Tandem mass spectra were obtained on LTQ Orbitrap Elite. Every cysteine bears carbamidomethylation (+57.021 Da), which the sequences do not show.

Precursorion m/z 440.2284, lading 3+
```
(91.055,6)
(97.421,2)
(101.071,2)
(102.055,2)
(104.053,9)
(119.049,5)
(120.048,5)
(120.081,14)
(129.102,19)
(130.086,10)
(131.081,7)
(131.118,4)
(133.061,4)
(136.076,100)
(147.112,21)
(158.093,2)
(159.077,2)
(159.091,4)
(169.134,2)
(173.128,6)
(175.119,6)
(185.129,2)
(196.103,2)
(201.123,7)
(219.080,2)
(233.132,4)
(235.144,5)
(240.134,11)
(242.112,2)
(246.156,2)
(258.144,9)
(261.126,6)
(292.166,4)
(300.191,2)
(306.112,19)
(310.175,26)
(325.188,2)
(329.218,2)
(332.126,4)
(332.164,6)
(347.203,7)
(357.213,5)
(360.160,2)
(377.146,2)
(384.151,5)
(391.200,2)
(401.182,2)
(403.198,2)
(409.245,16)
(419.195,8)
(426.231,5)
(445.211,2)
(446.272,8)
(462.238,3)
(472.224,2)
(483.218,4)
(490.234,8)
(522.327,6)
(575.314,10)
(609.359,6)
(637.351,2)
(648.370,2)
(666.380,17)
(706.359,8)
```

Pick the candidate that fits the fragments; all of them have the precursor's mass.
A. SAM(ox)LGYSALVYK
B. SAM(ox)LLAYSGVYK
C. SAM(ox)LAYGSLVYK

C, sequence SAM(ox)LAYGSLVYK. Looking at matched b and y ions, we get 7 for A, 6 for B and 10 for C.

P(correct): 0.99
Matched peaks: 104.05 immonium M | 129.10 y1-H2O | 130.09 y1-NH3 | 131.08 a2 | 136.08 immonium Y | 147.11 y1 | 159.08 b2 | 173.13 int(SL-CO) | 185.13 int(LA) | 201.12 int(SL) | 219.08 int(AM(ox)) | 233.13 int(M(ox)L-CO) | 240.13 int(GSL-H2O) | 242.11 b3-CH4SO | 258.14 int(GSL) | 261.13 int(M(ox)L) | 292.17 y2-H2O | 300.19 int(SLV) | 306.11 b3 | 310.18 y2 | 332.16 int(AM(ox)L) | 357.21 int(GSLV) | 391.20 a4 | 401.18 b4-H2O | 403.20 int(AM(ox)LA) | 409.25 y3 | 419.20 b4 | 426.23 b5-CH4SO | 462.24 a5 | 472.22 b5-H2O | 490.23 b5 | 522.33 y4 | 609.36 y5 | 648.37 y6-H2O | 666.38 y6